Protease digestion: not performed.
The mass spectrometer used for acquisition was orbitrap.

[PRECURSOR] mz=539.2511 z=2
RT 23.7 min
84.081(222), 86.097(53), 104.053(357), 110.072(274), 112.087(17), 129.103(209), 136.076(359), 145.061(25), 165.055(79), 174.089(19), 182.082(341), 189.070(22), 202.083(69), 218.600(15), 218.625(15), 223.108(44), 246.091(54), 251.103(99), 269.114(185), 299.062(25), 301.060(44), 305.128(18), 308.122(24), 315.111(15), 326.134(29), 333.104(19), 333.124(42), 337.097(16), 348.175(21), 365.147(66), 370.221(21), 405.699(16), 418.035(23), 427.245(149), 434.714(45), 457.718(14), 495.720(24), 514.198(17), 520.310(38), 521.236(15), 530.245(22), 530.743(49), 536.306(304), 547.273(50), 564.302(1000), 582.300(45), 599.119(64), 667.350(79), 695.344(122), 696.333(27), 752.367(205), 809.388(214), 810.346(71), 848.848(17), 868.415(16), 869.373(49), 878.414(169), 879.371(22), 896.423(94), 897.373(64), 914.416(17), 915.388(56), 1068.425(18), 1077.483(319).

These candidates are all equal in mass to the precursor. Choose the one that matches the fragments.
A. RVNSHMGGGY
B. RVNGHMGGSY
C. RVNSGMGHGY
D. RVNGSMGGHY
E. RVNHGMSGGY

B, namely RVNGHMGGSY. The matched b and y ions number 3 for A, 12 for B, 3 for C, 5 for D and 7 for E.

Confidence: high, 99%
Matched peaks: [(182.08, "y(1)"), (269.11, "y(2)"), (326.13, "y(3)"), (514.20, "y(5)"), (370.22, "b(3)"), (427.25, "b(4)"), (564.30, "b(5)"), (695.34, "b(6)"), (348.18, "b(6)^2"), (752.37, "b(7)"), (809.39, "b(8)"), (896.42, "b(9)"), (251.10, "y(2)-18"), (308.12, "y(3)-18"), (365.15, "y(4)-18"), (547.27, "b(5)-17"), (878.41, "b(9)-18"), (536.31, "a(5)"), (667.35, "a(6)"), (530.25, "parent-18^2"), (530.74, "parent-17^2"), (145.06, "int GS"), (189.07, "int MG"), (202.08, "int GGS"), (246.09, "int MGG"), (333.12, "int MGGS"), (104.05, "imm. M"), (110.07, "imm. H"), (112.09, "imm. R-17"), (136.08, "imm. Y")]